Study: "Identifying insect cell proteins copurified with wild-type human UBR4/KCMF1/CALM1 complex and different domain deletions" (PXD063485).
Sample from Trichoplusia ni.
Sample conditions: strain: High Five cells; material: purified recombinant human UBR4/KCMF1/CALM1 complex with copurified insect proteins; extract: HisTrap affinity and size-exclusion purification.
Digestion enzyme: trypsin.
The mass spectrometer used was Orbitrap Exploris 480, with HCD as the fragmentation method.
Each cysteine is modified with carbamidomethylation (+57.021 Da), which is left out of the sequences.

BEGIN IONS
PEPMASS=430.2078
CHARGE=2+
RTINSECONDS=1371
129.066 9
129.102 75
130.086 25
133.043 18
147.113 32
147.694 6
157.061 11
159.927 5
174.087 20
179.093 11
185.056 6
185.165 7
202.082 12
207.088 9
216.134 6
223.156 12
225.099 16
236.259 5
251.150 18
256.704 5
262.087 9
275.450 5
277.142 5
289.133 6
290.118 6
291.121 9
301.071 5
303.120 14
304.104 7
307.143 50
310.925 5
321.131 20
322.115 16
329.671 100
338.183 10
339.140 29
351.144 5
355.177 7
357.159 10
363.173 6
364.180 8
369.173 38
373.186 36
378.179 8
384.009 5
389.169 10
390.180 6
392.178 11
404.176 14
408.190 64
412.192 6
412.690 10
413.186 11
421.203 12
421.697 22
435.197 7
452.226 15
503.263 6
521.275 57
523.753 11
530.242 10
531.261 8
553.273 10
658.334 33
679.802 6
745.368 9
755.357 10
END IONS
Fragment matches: y1 (147.113), y2 (307.143), y3 (408.190), y4 (521.275), y5 (658.334), y5 2+ (329.671), y6 (745.368), y6 2+ (373.186), b2 (202.082), b3 (339.140), b4 (452.226), b5 (553.273), b5 2+ (277.142), b6 2+ (357.159), y1-H2O (129.102), y1-NH3 (130.086), y2-H2O (289.133), y2-NH3 (290.118), y3-H2O (390.180), y4-H2O (503.263), y6-H2O 2+ (364.180), b2-NH3 (185.056), b3-H2O (321.131), b3-NH3 (322.115), b4-NH3 (435.197), a2 (174.087), prec-H2O 2+ (421.203), prec-NH3 2+ (421.697), internal SH-H2O (207.088), internal HI-CO (223.156), internal SH (225.099), internal HI (251.150), internal TC (262.087), internal SHI (338.183), imm(C(cam)) (133.043)
Proposed peptide: NSHITCK
ID confidence: confident, 99%
Molecular formula: C34H58N12O12S
Mass error: -0.9 ppm
Matched intensity: 73%
Backbone bonds with an ion: 6 of 6
Protein: Polycomb group RING finger protein 3 (LOC113499716, A0A7E5W787)
Specificity: one end was not made by the enzyme
Stretches of unproven order: none